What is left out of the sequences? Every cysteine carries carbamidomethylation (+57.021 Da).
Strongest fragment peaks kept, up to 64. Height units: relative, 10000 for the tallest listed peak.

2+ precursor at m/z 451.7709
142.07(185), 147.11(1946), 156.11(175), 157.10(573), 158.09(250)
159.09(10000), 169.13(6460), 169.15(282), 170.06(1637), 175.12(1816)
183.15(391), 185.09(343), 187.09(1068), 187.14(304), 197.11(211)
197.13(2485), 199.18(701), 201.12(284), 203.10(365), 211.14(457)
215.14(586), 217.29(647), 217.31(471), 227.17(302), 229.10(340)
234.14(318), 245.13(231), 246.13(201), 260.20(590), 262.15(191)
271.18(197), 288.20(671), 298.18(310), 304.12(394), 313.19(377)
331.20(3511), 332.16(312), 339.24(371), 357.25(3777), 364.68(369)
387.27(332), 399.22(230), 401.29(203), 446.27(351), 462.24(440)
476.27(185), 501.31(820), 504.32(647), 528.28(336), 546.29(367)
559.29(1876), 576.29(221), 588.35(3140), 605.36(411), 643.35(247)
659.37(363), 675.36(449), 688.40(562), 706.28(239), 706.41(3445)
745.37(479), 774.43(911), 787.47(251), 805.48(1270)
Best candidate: PVTTFPLK
How sure: very strong
Modifications: none | Elemental formula: C44H71N9O11 | Calculated mass: 901.5273 Da | Intensity explained: 47% | Backbone bonds with an ion: 7 of 7 | Protein: Collagen alpha-1(XIV) chain (COL14A1, E1BA17) | Position in protein: 592-599 | Organism: Bos taurus | Peptide ends: one end was not made by the enzyme | Order not fixed by the main ion series: none
What each peak is:
- 147.11: y1
- 169.13: a2
- 183.15: PL-CO internal
- 185.09: TT-H2O internal
- 197.13: b2
- 201.12: VT internal
- 203.10: TT internal
- 211.14: PL internal
- 245.13: FP internal
- 260.20: y2
- 298.18: b3
- 339.24: y3-H2O
- 357.25: y3
- 399.22: b4
- 504.32: y4
- 528.28: b5-H2O
- 546.29: b5
- 588.35: y5-NH3
- 605.36: y5
- 643.35: b6
- 688.40: y6-H2O
- 706.41: y6
- 787.47: y7-H2O
- 805.48: y7

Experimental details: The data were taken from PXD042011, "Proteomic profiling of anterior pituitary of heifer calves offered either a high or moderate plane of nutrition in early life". Sample organism: Bos taurus. The sample: material: anterior pituitary; time: 21 weeks of age. Digestion protease: trypsin. The peptide ions were fragmented by HCD; the mass spectrometer was Q Exactive HF.